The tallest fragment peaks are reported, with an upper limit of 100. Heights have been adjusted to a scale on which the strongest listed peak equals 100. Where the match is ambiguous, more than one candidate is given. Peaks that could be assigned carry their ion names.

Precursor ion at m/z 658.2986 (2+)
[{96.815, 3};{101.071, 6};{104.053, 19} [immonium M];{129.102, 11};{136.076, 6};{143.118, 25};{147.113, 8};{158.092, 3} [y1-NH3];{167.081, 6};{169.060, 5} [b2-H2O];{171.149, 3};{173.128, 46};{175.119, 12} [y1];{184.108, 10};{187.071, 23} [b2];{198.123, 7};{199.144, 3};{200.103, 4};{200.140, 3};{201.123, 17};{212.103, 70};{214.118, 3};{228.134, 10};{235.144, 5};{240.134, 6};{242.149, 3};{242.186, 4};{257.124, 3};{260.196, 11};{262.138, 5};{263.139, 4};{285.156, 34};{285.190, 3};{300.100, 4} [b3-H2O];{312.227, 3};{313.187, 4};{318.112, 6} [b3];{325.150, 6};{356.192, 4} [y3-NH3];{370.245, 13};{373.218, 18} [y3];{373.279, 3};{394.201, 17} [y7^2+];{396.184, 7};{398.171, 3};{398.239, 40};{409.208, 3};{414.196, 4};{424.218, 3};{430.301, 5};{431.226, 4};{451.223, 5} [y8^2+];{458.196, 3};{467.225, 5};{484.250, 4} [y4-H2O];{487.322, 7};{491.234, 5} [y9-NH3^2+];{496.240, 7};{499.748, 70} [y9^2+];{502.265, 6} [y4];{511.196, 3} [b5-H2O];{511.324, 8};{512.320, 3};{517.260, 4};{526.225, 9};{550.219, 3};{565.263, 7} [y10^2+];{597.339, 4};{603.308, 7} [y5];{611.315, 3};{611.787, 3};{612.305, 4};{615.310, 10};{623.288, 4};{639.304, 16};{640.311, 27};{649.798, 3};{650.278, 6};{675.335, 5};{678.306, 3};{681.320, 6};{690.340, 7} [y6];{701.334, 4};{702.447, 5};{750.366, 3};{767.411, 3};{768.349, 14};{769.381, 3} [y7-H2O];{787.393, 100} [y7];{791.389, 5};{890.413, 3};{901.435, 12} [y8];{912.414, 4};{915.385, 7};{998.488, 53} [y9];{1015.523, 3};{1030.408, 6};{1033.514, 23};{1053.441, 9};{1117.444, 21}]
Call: EGMPNPSTEPTR
ID confidence: 99%
Modifications: none
Chemical formula: C53H86N16O21S
Monoisotopic mass: 1314.5874 Da
Precursor mass error: -3.6 ppm
Matched intensity: 37%
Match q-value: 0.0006
Observed mass: 1314.583 Da
Probably co-isolated: SLSDM[+15.9949]SGQSFDK [z=2] - 147.113 (y1); 201.123 (b2); 262.138 (y2); 409.208 (y3); 496.240 (y4); 550.219 (b5); 681.320 (y6); 768.349 (y7); 915.385 (y8); 1030.408 (y9); 1117.444 (y10)

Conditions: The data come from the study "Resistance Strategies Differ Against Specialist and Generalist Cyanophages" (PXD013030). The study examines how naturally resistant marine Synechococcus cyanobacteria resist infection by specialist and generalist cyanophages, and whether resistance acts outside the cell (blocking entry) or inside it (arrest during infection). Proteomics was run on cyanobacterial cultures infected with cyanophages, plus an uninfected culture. Sample conditions: organism: Synechococcus; treatment: cyanophage infection. The enzyme used for digestion was trypsin. Fragmentation: HCD; instrument: Q Exactive.